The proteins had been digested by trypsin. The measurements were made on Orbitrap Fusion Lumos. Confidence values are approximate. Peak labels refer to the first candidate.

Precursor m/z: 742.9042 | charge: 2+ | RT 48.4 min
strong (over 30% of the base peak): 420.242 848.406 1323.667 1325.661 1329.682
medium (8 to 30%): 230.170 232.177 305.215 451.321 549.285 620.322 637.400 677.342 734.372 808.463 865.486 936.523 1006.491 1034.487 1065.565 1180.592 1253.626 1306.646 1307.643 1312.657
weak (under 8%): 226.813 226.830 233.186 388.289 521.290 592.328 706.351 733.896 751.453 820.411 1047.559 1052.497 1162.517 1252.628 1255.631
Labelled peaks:
- y1 +K[+304.2071], 451.321
- y2 +W, 637.400
- y4 +GN, 808.463
- y5 +G, 865.486
- y6 +A, 936.523
- y7 +E, 1065.565
- b1 +[+304.2071]-D, 420.242
- b2 +E, 549.285
- b3 +A, 620.322
- b4 +G, 677.342
- b5 +G, 734.372
- b6 +N, 848.406
- b7 +W, 1034.487
- y7-H2O, 1047.559
- a2, 521.290
- a3, 592.328
- a6, 820.411
- a7, 1006.491
- p-H2O++, 733.896
- cleaved tag, 305.215
Peptide matches:
- [+304.2071]-DEAGGNWK[+304.2071] (almost certain)
Modified residues: a TMTpro tag on the N-terminus and a TMTpro tag on K8
Precursor error: +1.5 ppm
Share of listed intensity explained: 43%
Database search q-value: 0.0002